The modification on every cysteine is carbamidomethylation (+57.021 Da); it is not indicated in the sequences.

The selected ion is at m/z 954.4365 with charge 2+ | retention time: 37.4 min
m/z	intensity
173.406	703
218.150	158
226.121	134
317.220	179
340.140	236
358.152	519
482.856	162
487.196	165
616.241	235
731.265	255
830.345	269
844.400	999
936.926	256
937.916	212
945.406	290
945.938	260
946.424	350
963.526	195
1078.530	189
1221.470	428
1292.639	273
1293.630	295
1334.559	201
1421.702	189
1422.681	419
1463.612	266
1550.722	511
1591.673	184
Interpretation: GYHQ(+0.98)EDVDEFLEQVAK, probability 99%
Calculated mass: 1906.8585 Da
Error: -0.0 ppm
Backbone bonds with an ion: 12 of 15
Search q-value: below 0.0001
Source protein: Cell wall synthesis protein Wag31 (divIVA, A0A0D8FTM7)
Measured neutral mass: 1906.858 Da
Matched peaks:
- y_2, 218.150
- y_3, 317.220
- b_3-H2O, 340.140
- b_3, 358.152
- b_4, 487.196
- b_5, 616.241
- b_6, 731.265
- b_7, 830.345
- y_14^2, 844.400
- precursor-NH3^2, 945.938
- y_8, 963.526
- y_9, 1078.530
- b_10, 1221.470
- y_11, 1292.639
- b_11, 1334.559
- y_12, 1421.702
- b_12, 1463.612
- y_13, 1550.722
- b_13, 1591.673

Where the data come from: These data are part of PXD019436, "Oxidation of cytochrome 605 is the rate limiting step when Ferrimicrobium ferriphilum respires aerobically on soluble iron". The sample is from Ferrimicrobium acidiphilum DSM 19497. Recorded for this sample: strain: DSM 19497; material: cells. enzyme=trypsin. Which instrument and fragmentation? Orbitrap Fusion and HCD.